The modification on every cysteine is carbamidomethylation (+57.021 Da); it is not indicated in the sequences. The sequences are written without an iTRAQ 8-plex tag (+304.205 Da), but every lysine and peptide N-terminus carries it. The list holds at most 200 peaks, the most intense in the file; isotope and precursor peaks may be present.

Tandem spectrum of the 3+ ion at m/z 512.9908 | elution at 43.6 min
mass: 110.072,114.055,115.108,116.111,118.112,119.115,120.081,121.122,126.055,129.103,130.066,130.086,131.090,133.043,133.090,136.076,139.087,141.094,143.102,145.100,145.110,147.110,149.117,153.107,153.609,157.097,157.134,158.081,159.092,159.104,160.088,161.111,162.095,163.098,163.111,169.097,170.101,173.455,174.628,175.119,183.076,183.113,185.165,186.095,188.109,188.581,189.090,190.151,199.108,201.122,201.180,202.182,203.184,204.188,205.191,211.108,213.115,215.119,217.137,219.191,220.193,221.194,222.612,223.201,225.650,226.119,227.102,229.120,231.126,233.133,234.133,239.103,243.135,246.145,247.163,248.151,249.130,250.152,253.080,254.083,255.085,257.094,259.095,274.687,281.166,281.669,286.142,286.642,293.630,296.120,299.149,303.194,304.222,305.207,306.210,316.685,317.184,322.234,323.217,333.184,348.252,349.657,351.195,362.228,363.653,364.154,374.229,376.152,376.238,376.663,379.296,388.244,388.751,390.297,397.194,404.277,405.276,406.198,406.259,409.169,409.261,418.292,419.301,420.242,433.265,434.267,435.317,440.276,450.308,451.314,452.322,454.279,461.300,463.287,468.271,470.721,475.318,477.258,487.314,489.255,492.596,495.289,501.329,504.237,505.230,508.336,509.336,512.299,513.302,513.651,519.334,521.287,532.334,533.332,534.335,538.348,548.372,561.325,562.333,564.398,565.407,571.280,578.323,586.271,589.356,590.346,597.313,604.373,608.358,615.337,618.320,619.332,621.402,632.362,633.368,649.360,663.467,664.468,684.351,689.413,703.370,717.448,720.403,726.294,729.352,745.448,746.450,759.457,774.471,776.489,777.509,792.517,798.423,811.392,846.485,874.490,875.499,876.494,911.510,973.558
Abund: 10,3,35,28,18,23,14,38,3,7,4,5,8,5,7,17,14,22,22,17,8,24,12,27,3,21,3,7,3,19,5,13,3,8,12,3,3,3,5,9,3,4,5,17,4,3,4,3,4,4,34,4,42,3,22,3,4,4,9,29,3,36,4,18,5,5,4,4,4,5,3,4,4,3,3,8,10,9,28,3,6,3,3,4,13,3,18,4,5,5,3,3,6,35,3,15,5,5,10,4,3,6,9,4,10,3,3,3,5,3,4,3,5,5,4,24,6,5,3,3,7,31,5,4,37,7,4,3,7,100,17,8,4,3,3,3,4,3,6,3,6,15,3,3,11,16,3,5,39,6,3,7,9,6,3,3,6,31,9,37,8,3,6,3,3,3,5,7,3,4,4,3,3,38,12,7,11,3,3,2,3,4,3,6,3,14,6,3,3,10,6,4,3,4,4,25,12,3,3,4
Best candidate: QQALEVIK
Confidence in the match: almost certain, 99%
Chemical formula: C55[13C]14H121N17[15N]2O19
Backbone bonds with an ion: 7 of 7
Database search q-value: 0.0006
Residues the ladder does not order: none
Fragment annotation:
115.108 tag reporter
116.111 tag reporter
118.112 tag reporter
119.115 tag reporter
121.122 tag reporter
388.244 y(4)-17^2+
433.265 b(1)
434.267 b(1) 13C
451.314 y(1)
561.325 b(2)
562.333 b(2) 13C
564.398 y(2)
565.407 y(2) 13C
604.373 a(3)
615.337 b(3)-17
632.362 b(3)
633.368 b(3) 13C
663.467 y(3)
664.468 y(3) 13C
717.448 a(4)
745.448 b(4)
746.450 b(4) 13C
792.517 y(4)
874.490 b(5)
875.499 b(5) 13C
973.558 b(6)

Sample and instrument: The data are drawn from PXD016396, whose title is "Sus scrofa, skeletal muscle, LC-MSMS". The sample originates from Sus scrofa domesticus. Weaned piglets were fed a control diet (1.31% lysine), a lysine-deficient diet (0.83%), or a lysine-deficient diet followed by rescue with the control level, to test whether satellite cells and the mTORC1 pathway mediate lysine-driven muscle growth. Longissimus dorsi muscle from day 28 was analysed by 8-plex iTRAQ proteomics, with the three diet groups multiplexed in each run. Conditions of this sample: run type: fraction series; strain: Duroc x Landrace x Large White crossbred; material: longissimus dorsi skeletal muscle; multiplexed diets: control (1.31% lysine), lysine deficiency (0.83% lysine), lysine rescue, pooled reference; fraction: 14. The proteins underwent trypsin digestion. The instrument in this experiment was Orbitrap Fusion; ions were fragmented by HCD.